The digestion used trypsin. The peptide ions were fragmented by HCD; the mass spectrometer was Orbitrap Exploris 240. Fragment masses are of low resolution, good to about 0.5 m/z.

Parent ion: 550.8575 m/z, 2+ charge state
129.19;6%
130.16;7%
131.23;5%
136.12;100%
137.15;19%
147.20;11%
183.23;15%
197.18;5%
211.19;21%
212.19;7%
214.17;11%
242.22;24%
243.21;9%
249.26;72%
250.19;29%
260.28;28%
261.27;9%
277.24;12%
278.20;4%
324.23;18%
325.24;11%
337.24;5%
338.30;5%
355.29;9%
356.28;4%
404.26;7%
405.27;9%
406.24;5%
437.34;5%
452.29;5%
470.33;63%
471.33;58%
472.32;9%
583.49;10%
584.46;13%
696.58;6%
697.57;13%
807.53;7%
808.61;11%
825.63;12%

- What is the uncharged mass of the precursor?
  With 1.00728 as the proton mass, (m/z − 1.00728) × 2 = 1099.700 Da.

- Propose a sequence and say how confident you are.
    YLQIIPILK, probability 99%

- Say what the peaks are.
  129.19  y1-H2O
130.16  y1-NH3
147.20  y1
242.22  y2-H2O
249.26  a2
260.28  y2
277.24  b2
355.29  y3-H2O
405.27  b3
452.29  y4-H2O
470.33  y4
583.49  y5
696.58  y6
807.53  y7-NH3